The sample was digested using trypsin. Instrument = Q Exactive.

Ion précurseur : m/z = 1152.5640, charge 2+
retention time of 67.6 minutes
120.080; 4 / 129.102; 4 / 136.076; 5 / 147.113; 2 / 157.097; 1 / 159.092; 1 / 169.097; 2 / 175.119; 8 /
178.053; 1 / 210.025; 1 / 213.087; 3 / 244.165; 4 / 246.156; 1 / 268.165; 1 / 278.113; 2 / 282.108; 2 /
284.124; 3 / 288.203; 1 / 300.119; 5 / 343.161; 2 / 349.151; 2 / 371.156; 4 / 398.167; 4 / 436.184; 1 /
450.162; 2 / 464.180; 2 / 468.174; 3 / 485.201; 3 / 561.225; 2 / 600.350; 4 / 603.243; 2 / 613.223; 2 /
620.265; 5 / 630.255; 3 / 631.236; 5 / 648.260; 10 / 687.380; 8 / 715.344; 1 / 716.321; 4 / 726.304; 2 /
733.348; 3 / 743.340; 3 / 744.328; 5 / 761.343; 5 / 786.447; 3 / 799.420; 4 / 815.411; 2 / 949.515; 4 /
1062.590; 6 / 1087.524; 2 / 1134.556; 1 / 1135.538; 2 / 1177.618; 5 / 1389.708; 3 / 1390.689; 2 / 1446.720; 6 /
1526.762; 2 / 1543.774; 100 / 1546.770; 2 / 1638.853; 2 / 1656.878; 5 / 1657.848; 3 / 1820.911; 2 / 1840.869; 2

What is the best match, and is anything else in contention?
{"SPDANYLPGPDDIYVSPSQIR": "near certain"}

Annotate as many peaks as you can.
- immonium Y, 136.076
- a2, 157.097
- y1, 175.119
- internal-PD, 213.087
- internal-LPG, 268.165
- internal-NY, 278.113
- b3-H2O, 282.108
- internal-PDA, 284.124
- y2, 288.203
- b3, 300.119
- a4, 343.161
- internal-ANY, 349.151
- b4, 371.156
- internal-PDAN, 398.167
- internal-DANY, 464.180
- b5-NH3, 468.174
- b5, 485.201
- y5, 600.350
- a6, 620.265
- b6-H2O, 630.255
- b6-NH3, 631.236
- b6, 648.260
- y6, 687.380
- y13-NH3^2+, 715.344
- a7, 733.348
- b7-H2O, 743.340
- b7-NH3, 744.328
- b7, 761.343
- y7, 786.447
- y8, 949.515
- y9, 1062.590
- y10, 1177.618
- y12, 1389.708
- y13, 1446.720
- y14-NH3, 1526.762
- y14, 1543.774
- y15-H2O, 1638.853
- y15, 1656.878